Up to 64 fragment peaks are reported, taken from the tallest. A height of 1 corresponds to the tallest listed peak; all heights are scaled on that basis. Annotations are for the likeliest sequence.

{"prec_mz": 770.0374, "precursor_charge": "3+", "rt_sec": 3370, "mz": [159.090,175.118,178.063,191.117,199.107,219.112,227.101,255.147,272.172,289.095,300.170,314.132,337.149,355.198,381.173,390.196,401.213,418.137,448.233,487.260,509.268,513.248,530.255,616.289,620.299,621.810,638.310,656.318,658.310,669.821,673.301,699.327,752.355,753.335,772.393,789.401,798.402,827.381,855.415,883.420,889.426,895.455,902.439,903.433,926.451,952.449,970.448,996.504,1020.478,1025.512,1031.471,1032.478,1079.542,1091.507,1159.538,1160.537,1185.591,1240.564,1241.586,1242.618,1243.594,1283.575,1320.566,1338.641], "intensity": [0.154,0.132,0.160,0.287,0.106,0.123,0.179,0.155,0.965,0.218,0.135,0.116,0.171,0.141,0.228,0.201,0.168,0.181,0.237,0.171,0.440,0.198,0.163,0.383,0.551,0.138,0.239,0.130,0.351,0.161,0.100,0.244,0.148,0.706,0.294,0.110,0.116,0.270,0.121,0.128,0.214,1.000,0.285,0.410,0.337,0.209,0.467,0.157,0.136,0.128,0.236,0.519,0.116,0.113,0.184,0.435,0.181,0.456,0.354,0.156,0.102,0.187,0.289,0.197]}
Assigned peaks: 175.12 [y1 +R], 513.25 [y4 +SNH], 699.33 [y5 +W], 827.38 [y6 +Q], 926.45 [y7 +V], 1025.51 [y8 +V], 1241.59 [y10 +SE], 1338.64 [y11 +P], 669.82 [y11^2], 883.42 [b8], 970.45 [b9 +S], 1283.58 [b12 +PSE], 952.45 [b9-H2O], 889.43 [b16-H2O^2], 314.13 [int PSE], 159.09 [imm(W)]
Likeliest peptide: RPADESNLSPSEVVQWSNHR
Reliability: 0.90
Runners-up: none in contention
Modifications: none
Chemical formula: C97H150N32O34
Monoisotopic mass: 2307.0992 Da
Precursor error: -3.8 ppm
Bond coverage: 9 of 19
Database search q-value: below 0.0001
From protein: Liprin-beta-2 (PPFIBP2, Q8ND30)
Taxon: Homo sapiens
Order not fixed by the main ion series: R1-L8, S11-E12, S17-H19
Looks chimeric with: AFC(+57.02)QEMLQEEPR, charge 2, m/z 769.34; its peaks: 219.11 [b2], 272.17 [y2], 401.21 [y3], 530.26 [y4], 658.31 [y5], 1031.47 [y8]

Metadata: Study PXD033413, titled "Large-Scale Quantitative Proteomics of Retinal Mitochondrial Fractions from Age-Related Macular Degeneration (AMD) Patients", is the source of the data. The sample material stems from Homo sapiens. Recorded for this sample: material: retinal pigment epithelium, organelle-enriched fraction; clinical group: early AMD (Minnesota Grading System stage 2). The peptides result from digestion with trypsin. Data acquired on Orbitrap Fusion Lumos.